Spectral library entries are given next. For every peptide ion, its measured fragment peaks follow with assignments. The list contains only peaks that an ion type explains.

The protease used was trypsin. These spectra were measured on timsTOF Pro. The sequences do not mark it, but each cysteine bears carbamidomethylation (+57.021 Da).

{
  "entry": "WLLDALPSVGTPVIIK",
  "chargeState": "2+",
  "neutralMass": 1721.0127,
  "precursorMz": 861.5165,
  "ions": [[1010.625, 100, "y10"], [599.318, 20, "b5"], [712.401, 13, "b6"], [1123.705, 12, "y11"], [1309.770, 8, "y13"], [684.406, 8, "a6"], [1422.856, 8, "y14"], [569.401, 8, "y5"], [727.469, 7, "y7"], [272.174, 7, "a2"], [300.170, 7, "b2"], [571.323, 7, "a5"], [413.239, 7, "internal-LLDA"], [1722.017, 6, "parent"], [1194.744, 5, "y12"], [528.281, 5, "b4"], [300.154, 4, "internal-LDA"], [913.570, 4, "y9"], [992.612, 3, "y10-H2O"], [826.539, 2, "y8"], [342.201, 2, "internal-LLD"], [413.253, 2, "b3"], [510.272, 1, "b4-H2O"], [694.390, 1, "b6-H2O"], [670.449, 1, "y6"], [442.229, 1, "internal-PSVGT"], [581.309, 1, "b5-H2O"]]
}
Probability: 99%